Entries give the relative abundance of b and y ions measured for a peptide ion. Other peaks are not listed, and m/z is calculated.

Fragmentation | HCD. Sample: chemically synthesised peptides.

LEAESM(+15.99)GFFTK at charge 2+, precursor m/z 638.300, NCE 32
147.113 11 y_1
243.134 100 b_2
248.160 16 y_2
314.171 18 b_3
373.681 1 y_6++
395.229 23 y_3
417.197 5 y_7++
443.214 3 b_4
481.718 1 y_8++
517.237 2 y_9++
530.246 2 b_5
542.297 6 y_4
581.758 1 y_10++
599.319 23 y_5
677.281 1 b_6
746.354 10 y_6
833.386 37 y_7
962.429 19 y_8
1033.466 59 y_9
1162.509 11 y_10

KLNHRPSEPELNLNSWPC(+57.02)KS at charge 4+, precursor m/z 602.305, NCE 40
106.050 11 y_1
165.101 2 b_4+++
234.145 33 y_2
242.186 3 b_2
246.118 18 y_4++
356.229 3 b_3
394.175 24 y_3
481.762 19 b_8++
491.228 100 y_4
493.288 3 b_4
530.288 16 b_9++
594.810 81 b_10++
649.389 11 b_5
651.352 35 b_11++
677.308 9 y_5
708.373 62 b_12++
722.345 3 y_18+++
764.340 7 y_6
764.915 9 b_13++
878.383 6 y_7
962.517 16 b_8
1188.612 9 b_10

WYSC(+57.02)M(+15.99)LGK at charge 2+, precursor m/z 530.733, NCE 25
147.113 5 y_1
204.134 11 y_2
317.218 6 y_3
350.150 16 b_2
437.694 3 y_7++
464.254 3 y_4
624.284 8 y_5
711.316 100 y_6
874.380 57 y_7

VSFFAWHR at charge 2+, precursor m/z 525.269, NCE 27
175.119 22 y_1
187.108 33 b_2
285.151 3 y_4++
312.178 22 y_2
334.176 12 b_3
358.685 24 y_5++
432.219 96 y_6++
475.735 100 y_7++
481.245 7 b_4
498.257 53 y_3
552.282 5 b_5
569.294 94 y_4
716.363 99 y_5
738.361 3 b_6
863.431 70 y_6
875.420 4 b_7
950.463 49 y_7

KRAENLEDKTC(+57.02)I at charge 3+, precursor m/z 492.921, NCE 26
132.102 24 y_1
285.203 2 b_2
292.133 17 y_2
300.167 13 b_5++
356.240 1 b_3
356.709 58 b_6++
383.176 4 y_6++
393.180 12 y_3
421.230 52 b_7++
439.718 13 y_7++
478.743 16 b_8++
485.283 15 b_4
521.275 15 y_4
542.791 13 b_9++
593.315 24 b_10++
599.326 33 b_5
636.302 100 y_5
673.330 39 b_11++
674.830 4 y_11++
712.410 11 b_6
765.345 83 y_6
841.453 3 b_7
878.429 7 y_7
956.480 3 b_8

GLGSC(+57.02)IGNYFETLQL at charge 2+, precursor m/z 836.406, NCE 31
132.102 20 y_1
171.113 11 b_2
228.134 10 b_3
260.160 100 y_2
315.166 9 b_4
373.245 11 y_3
475.197 26 b_5
588.281 20 b_6
645.302 9 b_7
759.345 18 b_8
922.409 37 b_9
1069.477 19 b_10
1198.520 20 b_11
1299.567 20 b_12

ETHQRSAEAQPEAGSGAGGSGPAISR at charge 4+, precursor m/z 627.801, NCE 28
175.119 10 y_1
262.151 25 y_2
272.166 33 y_5++
300.677 19 y_6++
375.235 12 y_3
446.272 8 y_4
455.544 12 b_12+++
465.244 7 y_11++
479.224 11 b_13+++
498.231 8 b_14+++
527.241 10 b_15+++
543.325 56 y_5
546.249 10 b_16+++
569.765 21 b_10++
569.928 12 b_17+++
588.935 13 b_18+++
600.346 65 y_6
682.813 64 b_12++
687.378 32 y_7
718.332 33 b_13++
744.400 39 y_8
746.842 58 b_14++
790.358 34 b_15++
801.421 100 y_9
818.869 99 b_16++
854.388 31 b_17++
872.458 12 y_10
882.898 9 b_18++
911.409 11 b_19++
929.480 9 y_11
1067.481 8 b_23++